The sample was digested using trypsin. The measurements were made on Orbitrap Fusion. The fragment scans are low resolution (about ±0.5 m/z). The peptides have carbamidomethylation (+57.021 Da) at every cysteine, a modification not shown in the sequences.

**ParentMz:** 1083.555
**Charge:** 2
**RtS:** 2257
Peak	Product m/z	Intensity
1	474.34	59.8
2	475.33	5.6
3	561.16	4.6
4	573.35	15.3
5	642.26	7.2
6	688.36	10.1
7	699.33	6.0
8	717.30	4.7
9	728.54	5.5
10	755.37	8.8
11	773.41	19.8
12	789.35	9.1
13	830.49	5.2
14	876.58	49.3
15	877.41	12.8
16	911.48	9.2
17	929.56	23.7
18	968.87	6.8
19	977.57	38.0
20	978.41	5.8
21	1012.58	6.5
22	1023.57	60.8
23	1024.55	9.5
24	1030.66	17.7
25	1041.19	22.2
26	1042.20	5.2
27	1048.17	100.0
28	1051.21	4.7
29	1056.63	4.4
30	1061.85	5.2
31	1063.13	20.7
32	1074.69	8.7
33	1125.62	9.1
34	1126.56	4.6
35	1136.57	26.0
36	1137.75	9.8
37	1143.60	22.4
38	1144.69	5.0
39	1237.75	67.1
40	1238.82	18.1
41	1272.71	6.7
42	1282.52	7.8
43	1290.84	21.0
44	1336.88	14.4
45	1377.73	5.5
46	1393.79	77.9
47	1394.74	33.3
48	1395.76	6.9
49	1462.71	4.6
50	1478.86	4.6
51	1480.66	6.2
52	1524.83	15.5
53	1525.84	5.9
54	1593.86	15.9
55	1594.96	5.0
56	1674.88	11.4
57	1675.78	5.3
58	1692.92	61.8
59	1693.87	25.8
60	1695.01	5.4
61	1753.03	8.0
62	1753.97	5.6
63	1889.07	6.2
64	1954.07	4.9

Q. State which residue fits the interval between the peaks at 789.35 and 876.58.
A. Peak-to-peak difference 87.23; matches serine (S), residue mass 87.03.

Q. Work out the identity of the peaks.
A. 474.34: y4, 573.35: y5 +V, 688.36: y6 +D, 789.35: y7 +T, 876.58: y8 +S, 1023.57: y9 +F, 1136.57: y10 +L, 1237.75: y11 +T, 1336.88: y12 +V, 1393.79: y13 +G, 1524.83: y14 +M, 1753.03: y16 +PM, 1954.07: y19 +SGG, 977.57: y19^2+, 642.26: b7, 773.41: b8 +M, 830.49: b9 +G, 929.56: b10 +V, 1030.66: b11 +T, 1143.60: b12 +L, 1290.84: b13 +F, 1377.73: b14 +S, 1478.86: b15 +T, 1593.86: b16 +D, 1692.92: b17 +V, 1889.07: b19 +PV, 755.37: b8-H2O, 911.48: b10-H2O, 1012.58: b11-H2O, 1125.62: b12-H2O, 1272.71: b13-H2O, 1674.88: b17-H2O, 1074.69: prec-H2O^2+, 475.33: y4 13C, 877.41: y8 13C, 1024.55: y9 13C, 1126.56: b12-H2O 13C, 1137.75: y10 13C, 1144.69: b12 13C, 1238.82: y11 13C, 1394.74: y13 13C, 1525.84: y14 13C, 1594.96: b16 13C, 1675.78: b17-H2O 13C, 1693.87: b17 13C, 1753.97: y16 13C

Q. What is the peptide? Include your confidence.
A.
#1 VISGGPMMGVTLFSTDVPVMK (99%)

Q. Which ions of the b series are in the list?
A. b7, b8, b9, b10, b11, b12, b13, b14, b15, b16, b17 and b19.